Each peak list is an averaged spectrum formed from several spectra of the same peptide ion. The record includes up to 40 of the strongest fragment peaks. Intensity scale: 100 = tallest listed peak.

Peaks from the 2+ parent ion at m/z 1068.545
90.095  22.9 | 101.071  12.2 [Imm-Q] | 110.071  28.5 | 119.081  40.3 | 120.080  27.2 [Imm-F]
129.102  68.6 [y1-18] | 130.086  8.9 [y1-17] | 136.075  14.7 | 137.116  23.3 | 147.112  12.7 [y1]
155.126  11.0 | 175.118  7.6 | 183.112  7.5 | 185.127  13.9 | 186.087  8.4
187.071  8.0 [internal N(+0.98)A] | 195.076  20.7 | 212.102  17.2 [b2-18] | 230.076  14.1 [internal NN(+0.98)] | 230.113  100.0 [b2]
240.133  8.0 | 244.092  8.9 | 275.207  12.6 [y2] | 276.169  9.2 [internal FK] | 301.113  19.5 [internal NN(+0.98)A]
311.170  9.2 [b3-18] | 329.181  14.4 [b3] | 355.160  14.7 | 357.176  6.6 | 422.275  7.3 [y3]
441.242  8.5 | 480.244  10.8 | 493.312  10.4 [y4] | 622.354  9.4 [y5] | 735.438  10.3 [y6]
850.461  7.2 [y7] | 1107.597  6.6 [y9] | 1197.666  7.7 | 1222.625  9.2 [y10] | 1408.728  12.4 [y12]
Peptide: TQVNN(+0.98)AVSVDEKDIEAFKK (0.55); alternatively TQVN(+0.98)NAVSVDEKDIEAFKK (0.45)
Protein match: PTS system mannose-specific EIIAB component (manX, P69797); Protein positions: 275-293; Protein's organism: Escherichia coli

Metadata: Sample from Escherichia coli. Fragmentation: HCD.